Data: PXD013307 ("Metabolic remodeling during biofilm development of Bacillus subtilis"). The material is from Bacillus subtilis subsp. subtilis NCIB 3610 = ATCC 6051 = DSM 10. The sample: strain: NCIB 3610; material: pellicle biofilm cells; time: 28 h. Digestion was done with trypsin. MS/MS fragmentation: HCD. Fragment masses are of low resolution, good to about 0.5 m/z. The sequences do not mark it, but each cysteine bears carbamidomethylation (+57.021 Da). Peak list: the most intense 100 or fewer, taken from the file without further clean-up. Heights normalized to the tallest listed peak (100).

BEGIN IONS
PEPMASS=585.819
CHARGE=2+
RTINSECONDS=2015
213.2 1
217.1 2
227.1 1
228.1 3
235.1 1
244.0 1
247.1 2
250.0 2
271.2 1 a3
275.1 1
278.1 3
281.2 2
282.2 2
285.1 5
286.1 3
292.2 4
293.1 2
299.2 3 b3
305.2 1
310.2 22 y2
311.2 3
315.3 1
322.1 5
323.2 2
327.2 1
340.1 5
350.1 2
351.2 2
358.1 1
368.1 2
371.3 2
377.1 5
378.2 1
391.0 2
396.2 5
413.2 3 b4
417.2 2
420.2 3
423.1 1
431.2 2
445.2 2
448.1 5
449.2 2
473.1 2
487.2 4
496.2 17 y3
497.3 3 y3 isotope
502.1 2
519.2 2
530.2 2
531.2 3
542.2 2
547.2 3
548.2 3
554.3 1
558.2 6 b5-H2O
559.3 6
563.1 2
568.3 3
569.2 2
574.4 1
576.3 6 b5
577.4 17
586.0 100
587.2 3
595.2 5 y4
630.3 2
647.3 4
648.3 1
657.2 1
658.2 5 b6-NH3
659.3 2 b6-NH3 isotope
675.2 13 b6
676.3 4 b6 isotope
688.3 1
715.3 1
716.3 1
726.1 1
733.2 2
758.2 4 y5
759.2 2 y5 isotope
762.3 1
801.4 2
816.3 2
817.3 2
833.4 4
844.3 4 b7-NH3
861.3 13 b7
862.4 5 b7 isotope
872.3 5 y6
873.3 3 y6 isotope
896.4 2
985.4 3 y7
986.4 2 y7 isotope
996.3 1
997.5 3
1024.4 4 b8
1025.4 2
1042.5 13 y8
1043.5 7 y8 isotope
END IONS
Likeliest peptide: KGLNYVWYK (99%)
Formula: C58H83N13O13; Intensity explained: 35%; Cleavages seen: 8 of 8; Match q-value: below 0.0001; Measured neutral mass: 1169.623 Da; Residues the ladder does not order: none